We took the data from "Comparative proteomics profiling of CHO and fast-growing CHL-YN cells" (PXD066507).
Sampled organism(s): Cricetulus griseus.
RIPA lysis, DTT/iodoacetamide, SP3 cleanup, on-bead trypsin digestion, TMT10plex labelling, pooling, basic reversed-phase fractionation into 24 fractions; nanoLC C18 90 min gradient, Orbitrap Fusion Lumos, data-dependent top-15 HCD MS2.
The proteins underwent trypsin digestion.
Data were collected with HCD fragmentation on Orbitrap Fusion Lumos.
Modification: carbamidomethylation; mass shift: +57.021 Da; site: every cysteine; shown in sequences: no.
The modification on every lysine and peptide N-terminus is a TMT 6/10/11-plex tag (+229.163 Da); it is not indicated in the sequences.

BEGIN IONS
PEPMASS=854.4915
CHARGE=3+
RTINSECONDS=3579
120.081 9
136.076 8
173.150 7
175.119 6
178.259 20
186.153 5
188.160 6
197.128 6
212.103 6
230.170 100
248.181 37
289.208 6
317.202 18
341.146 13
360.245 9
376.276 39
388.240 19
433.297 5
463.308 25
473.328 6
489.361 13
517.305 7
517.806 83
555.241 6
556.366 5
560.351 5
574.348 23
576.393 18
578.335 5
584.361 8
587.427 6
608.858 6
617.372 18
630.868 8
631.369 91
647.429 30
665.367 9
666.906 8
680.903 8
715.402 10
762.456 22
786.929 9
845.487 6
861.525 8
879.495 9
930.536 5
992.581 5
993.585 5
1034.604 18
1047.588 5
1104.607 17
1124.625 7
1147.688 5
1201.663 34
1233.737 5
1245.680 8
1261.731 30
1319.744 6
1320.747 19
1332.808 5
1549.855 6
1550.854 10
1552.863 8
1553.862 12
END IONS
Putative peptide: KQGFDLNVPGGEVDASLK [confident, 99%]
Modified residues: only the fixed ones | Theoretical neutral mass: 2560.4469 Da | Error: +2.2 ppm | Bonds covered: 13 of 17
Matched peaks:
- 120.081: immonium F
- 197.128: internal VP
- 212.103: internal PGG
- 230.170: tag ion
- 341.146: internal PGGE
- 376.276: y1+
- 489.361: y2+
- 517.806: b5++
- 555.241: internal PGGEVD
- 574.348: b6++
- 576.393: y3+
- 587.427: b1+
- 631.369: b7++
- 647.429: y4+
- 680.903: b8++
- 762.456: y5+
- 861.525: y6+
- 1034.604: b5+
- 1047.588: y8+
- 1104.607: y9+
- 1147.688: b6+
- 1201.663: y10+
- 1233.737: a7+
- 1261.731: b7+